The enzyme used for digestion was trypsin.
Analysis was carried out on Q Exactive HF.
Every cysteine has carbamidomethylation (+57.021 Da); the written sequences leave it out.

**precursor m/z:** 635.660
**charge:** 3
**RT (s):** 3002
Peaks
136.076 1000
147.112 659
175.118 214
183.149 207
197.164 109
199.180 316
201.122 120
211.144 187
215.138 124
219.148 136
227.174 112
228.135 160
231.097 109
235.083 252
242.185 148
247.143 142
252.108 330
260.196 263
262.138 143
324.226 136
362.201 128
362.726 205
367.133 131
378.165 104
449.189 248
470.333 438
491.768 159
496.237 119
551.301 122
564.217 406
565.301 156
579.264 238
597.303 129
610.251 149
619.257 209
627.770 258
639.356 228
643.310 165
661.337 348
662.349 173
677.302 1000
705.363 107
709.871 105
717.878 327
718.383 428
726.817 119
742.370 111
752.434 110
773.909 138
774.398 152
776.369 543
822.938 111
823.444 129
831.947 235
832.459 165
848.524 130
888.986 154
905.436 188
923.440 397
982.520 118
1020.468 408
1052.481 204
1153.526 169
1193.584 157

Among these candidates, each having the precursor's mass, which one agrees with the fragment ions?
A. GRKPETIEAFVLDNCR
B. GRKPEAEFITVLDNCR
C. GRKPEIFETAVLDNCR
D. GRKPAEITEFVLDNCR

Pick D, GRKPAEITEFVLDNCR. Series b and y, matched ions: 9 for A, 7 for B, 6 for C and 13 for D.

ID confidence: 0.99
Matched peaks: y1 175.118, y3 449.189, y4 564.217, y5 677.302, y6 776.369, y7 923.440, y8 1052.481, y9 1153.526, b6 639.356, b7 752.434, b9 982.520, b9^2+ 491.768, b10^2+ 565.301, y7-18 905.436, b5-17^2+ 247.143, int(TEF) 378.165